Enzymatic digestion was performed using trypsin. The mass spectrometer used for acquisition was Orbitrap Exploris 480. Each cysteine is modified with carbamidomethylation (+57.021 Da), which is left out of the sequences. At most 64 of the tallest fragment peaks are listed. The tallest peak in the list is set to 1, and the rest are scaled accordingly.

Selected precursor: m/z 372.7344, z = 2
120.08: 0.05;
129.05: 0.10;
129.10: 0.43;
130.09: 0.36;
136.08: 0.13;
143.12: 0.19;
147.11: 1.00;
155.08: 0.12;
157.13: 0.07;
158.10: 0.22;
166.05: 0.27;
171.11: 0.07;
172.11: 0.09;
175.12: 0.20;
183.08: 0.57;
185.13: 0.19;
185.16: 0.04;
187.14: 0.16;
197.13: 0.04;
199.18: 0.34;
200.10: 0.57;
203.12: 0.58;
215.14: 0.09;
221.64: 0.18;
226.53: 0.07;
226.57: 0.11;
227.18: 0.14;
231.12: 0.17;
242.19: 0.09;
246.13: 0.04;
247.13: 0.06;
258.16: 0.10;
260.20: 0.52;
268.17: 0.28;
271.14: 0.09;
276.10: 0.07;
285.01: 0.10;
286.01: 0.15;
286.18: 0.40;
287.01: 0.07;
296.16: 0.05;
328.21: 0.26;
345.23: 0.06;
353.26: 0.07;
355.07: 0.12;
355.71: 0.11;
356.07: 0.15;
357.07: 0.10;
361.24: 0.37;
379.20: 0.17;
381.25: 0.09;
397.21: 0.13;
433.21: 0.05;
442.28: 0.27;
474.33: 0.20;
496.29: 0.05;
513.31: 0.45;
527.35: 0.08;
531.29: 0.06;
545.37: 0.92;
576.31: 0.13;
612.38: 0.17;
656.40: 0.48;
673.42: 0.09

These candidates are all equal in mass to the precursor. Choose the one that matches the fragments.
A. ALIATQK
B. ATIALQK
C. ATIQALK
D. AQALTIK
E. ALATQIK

Candidate D, AQALTIK. Totals of matched b and y ions: 3 for A, 3 for B, 4 for C, 8 for D and 4 for E.

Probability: 0.99
Peak identities:
147.11 → y1
260.20 → y2
361.24 → y3
474.33 → y4
545.37 → y5
673.42 → y6
200.10 → b2
271.14 → b3
129.10 → y1-H2O
130.09 → y1-NH3
242.19 → y2-H2O
527.35 → y5-H2O
656.40 → y6-NH3
328.21 → y6-H2O^2
183.08 → b2-NH3
172.11 → a2
157.13 → int. AL-CO
185.13 → int. AL
187.14 → int. LT-CO
197.13 → int. LT-H2O
215.14 → int. LT
268.17 → int. ALT-H2O
286.18 → int. ALT